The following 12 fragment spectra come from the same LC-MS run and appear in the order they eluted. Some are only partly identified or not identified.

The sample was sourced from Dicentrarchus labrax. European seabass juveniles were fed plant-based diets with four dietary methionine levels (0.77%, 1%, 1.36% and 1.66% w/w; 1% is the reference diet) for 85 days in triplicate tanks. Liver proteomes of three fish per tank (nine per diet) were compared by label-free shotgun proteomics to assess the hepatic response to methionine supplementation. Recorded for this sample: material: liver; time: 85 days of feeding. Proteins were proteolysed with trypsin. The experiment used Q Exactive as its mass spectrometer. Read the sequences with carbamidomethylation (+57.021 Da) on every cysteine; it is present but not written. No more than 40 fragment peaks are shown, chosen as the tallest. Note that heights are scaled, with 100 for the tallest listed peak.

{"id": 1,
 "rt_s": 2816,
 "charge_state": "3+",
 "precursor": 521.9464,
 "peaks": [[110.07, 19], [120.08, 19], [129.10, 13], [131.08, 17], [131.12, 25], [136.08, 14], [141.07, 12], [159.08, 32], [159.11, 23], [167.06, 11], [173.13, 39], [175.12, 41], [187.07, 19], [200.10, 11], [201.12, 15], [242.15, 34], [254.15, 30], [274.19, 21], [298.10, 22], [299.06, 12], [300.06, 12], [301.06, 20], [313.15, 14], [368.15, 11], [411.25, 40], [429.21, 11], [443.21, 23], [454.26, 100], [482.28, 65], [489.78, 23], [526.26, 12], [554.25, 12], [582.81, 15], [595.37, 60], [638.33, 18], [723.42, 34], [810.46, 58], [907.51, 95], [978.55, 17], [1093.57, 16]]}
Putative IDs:
1) ASLQADAPSQLAHVR (0.99)
Modifications: none
Formula: C66H110N22O22
Specificity: one end was not made by the enzyme
Explained peaks: 175.12: y1, 274.19: y2, 411.25: y3, 482.28: y4, 595.37: y5, 723.42: y6, 810.46: y7, 907.51: y8, 454.26: y8(2+), 978.55: y9, 489.78: y9(2+), 1093.57: y10, 582.81: y11(2+), 159.08: b2, 638.33: y12-NH3(2+), 141.07: b2-H2O, 254.15: b3-H2O, 131.08: a2, 173.13: int(SL-CO), 187.07: int(AD), 200.10: int(QA), 201.12: int(SL), 242.15: int(LQ), 313.15: int(PSQ), 110.07: immonium H

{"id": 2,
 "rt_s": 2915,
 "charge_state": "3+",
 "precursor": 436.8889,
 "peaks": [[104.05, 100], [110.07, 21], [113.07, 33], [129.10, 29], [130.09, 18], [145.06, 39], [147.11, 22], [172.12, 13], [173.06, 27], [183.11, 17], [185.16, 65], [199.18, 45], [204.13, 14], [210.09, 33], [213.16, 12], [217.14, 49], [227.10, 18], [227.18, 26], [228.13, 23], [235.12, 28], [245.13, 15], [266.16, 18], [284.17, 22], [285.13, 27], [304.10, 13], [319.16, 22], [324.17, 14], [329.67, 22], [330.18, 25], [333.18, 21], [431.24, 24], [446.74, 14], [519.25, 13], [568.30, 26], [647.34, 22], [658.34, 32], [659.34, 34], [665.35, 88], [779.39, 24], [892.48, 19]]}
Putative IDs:
1) N(deam)GMILNPHFHK (0.98)
Modifications: deamidation on N1
Formula: C59H89N17O15S
Explained peaks: 147.11: y1, 284.17: y2, 431.24: y3, 568.30: y4, 665.35: y5, 333.18: y5(2+), 779.39: y6, 892.48: y7, 446.74: y7(2+), 173.06: b2, 304.10: b3, 129.10: y1-H2O, 130.09: y1-NH3, 266.16: y2-H2O, 145.06: a2, 199.18: int(IL-CO), 217.14: int(MI-CO), 227.18: int(IL), 228.13: int(LN), 235.12: int(PH), 245.13: int(MI), 285.13: int(HF), 519.25: int(PHFH), 104.05: immonium M, 110.07: immonium H

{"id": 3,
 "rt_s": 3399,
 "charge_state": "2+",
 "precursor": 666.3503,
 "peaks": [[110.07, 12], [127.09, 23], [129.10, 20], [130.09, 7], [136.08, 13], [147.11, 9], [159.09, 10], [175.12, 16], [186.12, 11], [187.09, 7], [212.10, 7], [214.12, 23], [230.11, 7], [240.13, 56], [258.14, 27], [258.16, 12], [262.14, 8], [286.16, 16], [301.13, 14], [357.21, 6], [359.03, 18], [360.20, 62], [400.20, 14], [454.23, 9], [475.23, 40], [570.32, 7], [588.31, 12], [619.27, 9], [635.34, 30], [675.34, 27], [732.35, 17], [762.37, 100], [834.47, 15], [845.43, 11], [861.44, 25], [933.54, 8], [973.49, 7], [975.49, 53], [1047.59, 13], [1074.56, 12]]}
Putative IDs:
1) GSIVNVSSIN(deam)GQR (0.99)
Modifications: deamidation on N10
Formula: C54H94N18O21
Explained peaks: 175.12: y1, 360.20: y3, 475.23: y4, 588.31: y5, 675.34: y6, 762.37: y7, 861.44: y8, 975.49: y9, 1074.56: y10, 258.14: b3, 357.21: b4, 570.32: b6, 240.13: b3-H2O, 454.23: b5-NH3, 186.12: int(VN-CO), 214.12: int(VN)

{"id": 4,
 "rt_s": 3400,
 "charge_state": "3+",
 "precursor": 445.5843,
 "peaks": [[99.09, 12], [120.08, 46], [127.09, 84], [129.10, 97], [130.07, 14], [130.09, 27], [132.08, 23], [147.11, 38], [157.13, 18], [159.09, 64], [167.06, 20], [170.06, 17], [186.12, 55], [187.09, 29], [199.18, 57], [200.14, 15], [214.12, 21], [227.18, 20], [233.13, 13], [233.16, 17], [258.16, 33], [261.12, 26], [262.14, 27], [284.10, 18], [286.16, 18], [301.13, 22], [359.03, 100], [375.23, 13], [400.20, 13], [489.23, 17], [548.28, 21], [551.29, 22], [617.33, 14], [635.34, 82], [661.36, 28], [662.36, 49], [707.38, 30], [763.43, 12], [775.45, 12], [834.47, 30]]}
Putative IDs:
1) VWNVAKPYIDK isolated at M+2 (0.99)
Modifications: none
Formula: C64H97N15O16
Explained peaks: 147.11: y1, 262.14: y2, 375.23: y3, 635.34: y5, 763.43: y6, 834.47: y7, 617.33: y10(2+), 286.16: b2, 400.20: b3, 129.10: y1-H2O, 130.09: y1-NH3, 258.16: a2, 489.23: int(PYID), 159.09: immonium W

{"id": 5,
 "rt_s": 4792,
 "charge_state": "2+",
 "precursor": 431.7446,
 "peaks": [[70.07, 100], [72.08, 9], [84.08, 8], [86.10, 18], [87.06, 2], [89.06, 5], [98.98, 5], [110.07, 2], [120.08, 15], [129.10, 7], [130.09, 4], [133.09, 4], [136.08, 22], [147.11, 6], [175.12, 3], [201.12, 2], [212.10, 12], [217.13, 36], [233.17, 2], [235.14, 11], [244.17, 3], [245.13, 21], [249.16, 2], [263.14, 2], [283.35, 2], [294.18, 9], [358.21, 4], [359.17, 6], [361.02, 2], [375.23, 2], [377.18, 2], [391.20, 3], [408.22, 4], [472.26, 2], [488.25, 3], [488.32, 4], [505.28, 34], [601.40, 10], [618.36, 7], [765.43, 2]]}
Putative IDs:
1) PFLPNFK (0.99)
Modifications: none
Formula: C44H63N9O9
Explained peaks: 147.11: y1, 294.18: y2, 408.22: y3, 505.28: y4, 618.36: y5, 765.43: y6, 245.13: b2, 358.21: b3, 129.10: y1-H2O, 130.09: y1-NH3, 391.20: y3-NH3, 488.25: y4-NH3, 217.13: a2, 212.10: int(PN), 359.17: int(PNF), 472.26: int(FLPN), 70.07: immonium P, 84.08: immonium K-NH3, 86.10: immonium L/I, 87.06: immonium N, 120.08: immonium F

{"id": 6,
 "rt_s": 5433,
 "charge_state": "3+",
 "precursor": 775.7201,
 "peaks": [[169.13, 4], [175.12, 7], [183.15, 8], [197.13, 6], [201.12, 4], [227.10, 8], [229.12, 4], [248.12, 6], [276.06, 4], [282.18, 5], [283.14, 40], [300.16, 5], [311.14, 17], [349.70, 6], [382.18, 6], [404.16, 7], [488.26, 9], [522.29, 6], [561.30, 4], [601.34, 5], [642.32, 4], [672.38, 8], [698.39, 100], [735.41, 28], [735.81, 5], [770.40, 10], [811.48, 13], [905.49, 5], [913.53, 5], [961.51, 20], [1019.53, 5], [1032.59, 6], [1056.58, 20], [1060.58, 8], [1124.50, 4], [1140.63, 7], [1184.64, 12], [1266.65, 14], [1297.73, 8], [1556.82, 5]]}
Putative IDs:
1) YFAGWCDKIQGSTIPINQAR (0.99)
Modifications: only the fixed ones
Formula: C104H157N29O30S
Explained peaks: 175.12: y1, 488.26: y4, 601.34: y5, 698.39: y6, 349.70: y6(2+), 811.48: y7, 1056.58: y10, 1184.64: y11, 1297.73: y12, 311.14: b2, 382.18: b3, 1124.50: b9-NH3, 283.14: a2, 276.06: int(CD), 404.16: int(CDK)

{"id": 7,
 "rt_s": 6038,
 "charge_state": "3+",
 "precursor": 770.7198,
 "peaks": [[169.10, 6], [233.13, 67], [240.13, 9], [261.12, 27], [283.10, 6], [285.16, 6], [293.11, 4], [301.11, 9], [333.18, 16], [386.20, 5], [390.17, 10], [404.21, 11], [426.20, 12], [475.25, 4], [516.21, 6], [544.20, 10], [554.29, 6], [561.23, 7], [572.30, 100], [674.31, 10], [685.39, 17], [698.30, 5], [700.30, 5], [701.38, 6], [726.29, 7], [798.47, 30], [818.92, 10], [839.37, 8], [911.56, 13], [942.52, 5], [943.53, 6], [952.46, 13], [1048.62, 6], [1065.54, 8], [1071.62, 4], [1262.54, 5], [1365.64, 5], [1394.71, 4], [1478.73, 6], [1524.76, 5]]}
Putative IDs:
1) PYEGNILEADCHILIPAAGEK (0.99)
Modifications: only the fixed ones
Formula: C102H160N26O33S
Explained peaks: 333.18: y3, 404.21: y4, 475.25: y5, 572.30: y6, 685.39: y7, 798.47: y8, 911.56: y9, 1048.62: y10, 1394.71: y13, 818.92: y15(2+), 261.12: b2, 390.17: b3, 561.23: b5, 674.31: b6, 1262.54: b11, 700.30: b12(2+), 386.20: y4-H2O, 554.29: y6-H2O, 544.20: b5-NH3, 233.13: a2, 169.10: int(PA), 240.13: int(PAA), 283.10: int(EGN-H2O), 285.16: int(GNI), 293.11: int(YE), 301.11: int(EGN), 426.20: int(PAAGE)

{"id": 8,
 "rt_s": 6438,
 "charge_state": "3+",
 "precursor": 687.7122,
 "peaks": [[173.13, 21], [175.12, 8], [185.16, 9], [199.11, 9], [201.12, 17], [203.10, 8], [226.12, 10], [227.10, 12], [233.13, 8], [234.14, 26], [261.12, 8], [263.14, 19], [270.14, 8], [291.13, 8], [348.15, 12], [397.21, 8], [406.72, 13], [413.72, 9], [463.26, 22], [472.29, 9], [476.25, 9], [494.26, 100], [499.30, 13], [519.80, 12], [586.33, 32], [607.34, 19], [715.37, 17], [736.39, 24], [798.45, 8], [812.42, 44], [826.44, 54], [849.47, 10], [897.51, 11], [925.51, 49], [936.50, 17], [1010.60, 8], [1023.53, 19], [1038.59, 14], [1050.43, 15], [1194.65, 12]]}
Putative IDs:
1) TTLRPQEVLSSIEIPYSK (0.75)
Explained peaks: 234.14: y2, 397.21: y3, 199.11: y3(2+), 494.26: y4, 607.34: y5, 736.39: y6, 849.47: y7, 936.50: y8, 1023.53: y9, 203.10: b2, 472.29: b4, 826.44: b7, 413.72: b7(2+), 925.51: b8, 463.26: b8(2+), 1038.59: b9, 519.80: b9(2+), 476.25: y4-H2O, 1194.65: b11-H2O, 798.45: a7, 897.51: a8, 1010.60: a9, 173.13: int(LS-CO), 201.12: int(LS), 226.12: int(PQ), 233.13: int(PY-CO), 261.12: int(PY), 348.15: int(PYS)

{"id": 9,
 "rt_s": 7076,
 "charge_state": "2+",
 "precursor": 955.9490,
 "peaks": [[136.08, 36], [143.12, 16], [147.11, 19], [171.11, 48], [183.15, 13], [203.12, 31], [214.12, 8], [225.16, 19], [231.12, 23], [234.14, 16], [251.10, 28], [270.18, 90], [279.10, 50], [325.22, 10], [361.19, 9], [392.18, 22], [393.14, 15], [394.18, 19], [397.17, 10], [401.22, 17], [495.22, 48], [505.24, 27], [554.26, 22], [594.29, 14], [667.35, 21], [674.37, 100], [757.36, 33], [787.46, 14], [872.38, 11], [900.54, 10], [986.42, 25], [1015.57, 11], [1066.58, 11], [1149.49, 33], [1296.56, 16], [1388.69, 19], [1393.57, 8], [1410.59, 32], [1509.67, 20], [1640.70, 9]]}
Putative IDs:
1) GIVMVNFYNDYVTCSK isolated at M+1 (0.99)
Modifications: only the fixed ones
Formula: C85H128N20O26S2
Explained peaks: 147.11: y1, 234.14: y2, 394.18: y3, 495.22: y4, 594.29: y5, 757.36: y6, 872.38: y7, 986.42: y8, 1149.49: y9, 1296.56: y10, 1410.59: y11, 1509.67: y12, 1640.70: y13, 171.11: b2, 270.18: b3, 401.22: b4, 1393.57: y11-NH3, 143.12: a2, 203.12: int(VM-CO), 214.12: int(VN), 231.12: int(VM), 251.10: int(DY-CO), 279.10: int(DY), 361.19: int(VNF), 393.14: int(YND), 136.08: immonium Y

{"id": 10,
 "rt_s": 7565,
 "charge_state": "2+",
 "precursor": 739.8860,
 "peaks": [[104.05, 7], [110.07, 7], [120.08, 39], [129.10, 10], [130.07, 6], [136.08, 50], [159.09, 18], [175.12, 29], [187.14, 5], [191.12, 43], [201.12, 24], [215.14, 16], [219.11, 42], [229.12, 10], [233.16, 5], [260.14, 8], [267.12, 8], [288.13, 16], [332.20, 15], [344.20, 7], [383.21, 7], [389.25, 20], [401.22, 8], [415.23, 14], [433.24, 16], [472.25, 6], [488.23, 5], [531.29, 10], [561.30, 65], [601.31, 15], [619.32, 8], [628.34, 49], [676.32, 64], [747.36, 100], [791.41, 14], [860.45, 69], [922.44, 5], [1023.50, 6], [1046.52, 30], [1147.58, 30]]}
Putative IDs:
1) AFITWLAN(deam)GDTIR (0.99)
Modifications: deamidation on N8
Formula: C68H103N17O20
Explained peaks: 175.12: y1, 389.25: y3, 561.30: y5, 676.32: y6, 747.36: y7, 860.45: y8, 1046.52: y9, 1147.58: y10, 219.11: b2, 332.20: b3, 433.24: b4, 619.32: b5, 415.23: b4-H2O, 601.31: b5-H2O, 191.12: a2, 187.14: int(IT-CO), 215.14: int(IT), 260.14: int(TW-CO), 288.13: int(TW), 383.21: int(ITW-H2O), 401.22: int(ITW), 472.25: int(TWLA), 120.08: immonium F, 159.09: immonium W

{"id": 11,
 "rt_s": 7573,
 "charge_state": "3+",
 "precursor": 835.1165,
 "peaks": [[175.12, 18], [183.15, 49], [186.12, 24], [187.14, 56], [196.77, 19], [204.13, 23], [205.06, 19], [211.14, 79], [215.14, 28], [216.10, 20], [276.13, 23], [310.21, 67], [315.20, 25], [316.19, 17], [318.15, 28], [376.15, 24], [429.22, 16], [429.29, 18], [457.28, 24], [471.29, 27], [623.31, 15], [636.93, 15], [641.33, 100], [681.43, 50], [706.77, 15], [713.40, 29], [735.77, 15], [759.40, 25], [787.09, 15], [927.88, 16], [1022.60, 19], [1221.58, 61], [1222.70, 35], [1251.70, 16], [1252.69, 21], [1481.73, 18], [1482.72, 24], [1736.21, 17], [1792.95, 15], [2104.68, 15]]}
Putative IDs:
1) PLVFQQPVIFLGADVTHPPAGDGK (0.90)
Modifications: none
Formula: C117H179N29O32
Explained peaks: 204.13: y2, 641.33: y7, 1221.58: y13, 1481.73: y15, 211.14: b2, 310.21: b3, 457.28: b4, 713.40: b6, 1022.60: b9, 186.12: y2-H2O, 623.31: y7-H2O, 183.15: a2, 429.29: a4, 276.13: int(FQ), 1482.72: y15 isotope

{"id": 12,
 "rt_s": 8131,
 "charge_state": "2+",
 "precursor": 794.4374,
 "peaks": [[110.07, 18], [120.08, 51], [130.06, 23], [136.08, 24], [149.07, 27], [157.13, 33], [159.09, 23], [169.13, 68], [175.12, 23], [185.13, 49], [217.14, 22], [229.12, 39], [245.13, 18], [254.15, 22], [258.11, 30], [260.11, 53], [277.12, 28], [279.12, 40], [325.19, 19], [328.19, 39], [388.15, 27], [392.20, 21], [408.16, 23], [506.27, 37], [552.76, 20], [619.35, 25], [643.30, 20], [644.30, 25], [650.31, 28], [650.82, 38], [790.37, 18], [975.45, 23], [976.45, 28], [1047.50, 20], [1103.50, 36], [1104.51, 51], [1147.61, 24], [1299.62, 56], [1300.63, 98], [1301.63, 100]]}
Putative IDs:
1) LDVLSNDLVIN(deam)MIK (0.35)
Explained peaks: 506.27: y4, 619.35: y5, 1147.61: y10, 229.12: b2, 328.19: b3